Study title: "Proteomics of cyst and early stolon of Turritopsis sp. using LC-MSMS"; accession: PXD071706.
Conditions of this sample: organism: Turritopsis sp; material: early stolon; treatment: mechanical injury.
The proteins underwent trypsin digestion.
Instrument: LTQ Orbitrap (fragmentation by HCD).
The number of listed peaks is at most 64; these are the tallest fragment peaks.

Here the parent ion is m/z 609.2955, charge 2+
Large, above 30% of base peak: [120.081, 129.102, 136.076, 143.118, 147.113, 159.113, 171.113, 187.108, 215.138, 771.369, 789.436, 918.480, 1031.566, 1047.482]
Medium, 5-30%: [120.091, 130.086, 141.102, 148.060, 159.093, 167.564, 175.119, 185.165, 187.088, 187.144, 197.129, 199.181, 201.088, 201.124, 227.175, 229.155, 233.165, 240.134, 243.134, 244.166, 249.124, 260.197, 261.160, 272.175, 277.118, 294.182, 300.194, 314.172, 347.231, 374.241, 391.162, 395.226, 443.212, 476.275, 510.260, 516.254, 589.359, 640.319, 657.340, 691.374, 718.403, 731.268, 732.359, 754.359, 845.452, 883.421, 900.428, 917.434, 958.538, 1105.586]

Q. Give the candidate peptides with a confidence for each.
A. AVFENFDTFK
P(correct): 0.99
Close rivals: n/a

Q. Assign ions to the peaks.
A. 120.08 imm F, 129.10 y1-H2O, 130.09 y1-NH3, 143.12 a2, 147.11 y1, 171.11 b2, 294.18 y2, 391.16 internal FEN, 395.23 y3, 510.26 y4, 771.37 y6, 900.43 y7, 1047.48 y8